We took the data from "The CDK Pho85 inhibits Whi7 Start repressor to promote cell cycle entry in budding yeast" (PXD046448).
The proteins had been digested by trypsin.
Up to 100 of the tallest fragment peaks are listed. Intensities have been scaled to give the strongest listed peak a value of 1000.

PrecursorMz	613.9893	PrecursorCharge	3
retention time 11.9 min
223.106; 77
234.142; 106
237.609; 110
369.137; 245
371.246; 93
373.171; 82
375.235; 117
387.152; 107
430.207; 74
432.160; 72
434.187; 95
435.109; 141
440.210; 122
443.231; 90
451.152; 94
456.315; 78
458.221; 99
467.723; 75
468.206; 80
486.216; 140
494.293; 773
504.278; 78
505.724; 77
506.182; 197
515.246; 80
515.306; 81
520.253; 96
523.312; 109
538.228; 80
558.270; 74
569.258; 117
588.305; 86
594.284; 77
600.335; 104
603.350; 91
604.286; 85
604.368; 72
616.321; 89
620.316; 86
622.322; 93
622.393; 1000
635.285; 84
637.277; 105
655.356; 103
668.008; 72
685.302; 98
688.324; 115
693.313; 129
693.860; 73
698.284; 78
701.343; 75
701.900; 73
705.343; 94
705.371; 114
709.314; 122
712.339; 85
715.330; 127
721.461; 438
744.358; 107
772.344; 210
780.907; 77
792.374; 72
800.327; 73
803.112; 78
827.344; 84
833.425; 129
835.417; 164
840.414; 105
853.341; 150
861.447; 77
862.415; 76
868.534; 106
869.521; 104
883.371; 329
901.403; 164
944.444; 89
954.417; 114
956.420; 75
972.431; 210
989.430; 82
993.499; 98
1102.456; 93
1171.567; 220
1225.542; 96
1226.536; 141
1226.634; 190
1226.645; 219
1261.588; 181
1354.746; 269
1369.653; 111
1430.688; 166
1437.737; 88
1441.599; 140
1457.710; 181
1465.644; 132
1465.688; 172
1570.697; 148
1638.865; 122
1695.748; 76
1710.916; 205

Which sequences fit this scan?
EAGEVKDDGAFVKFLSK
Estimated confidence: very high, 99%

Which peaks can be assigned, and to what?
234.142: y2, 494.293: y4, 622.393: y5, 721.461: y6, 868.534: y7, 1226.645: y11, 1354.746: y12, 1710.916: y16, 387.152: b4, 486.216: b5, 901.403: b9, 972.431: b10, 369.137: b4-H2O, 468.206: b5-H2O, 827.344: b8-NH3, 883.371: b9-H2O, 954.417: b10-H2O, 1102.456: b11-NH3

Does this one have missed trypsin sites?
2 left uncut: after K6 and K13.

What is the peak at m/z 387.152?
Ion b4 is the peak at m/z 387.152: the first 4 residues (EAGE), charge 1+.

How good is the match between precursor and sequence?
Error in ppm: +2.5 (calculated m/z 613.9878).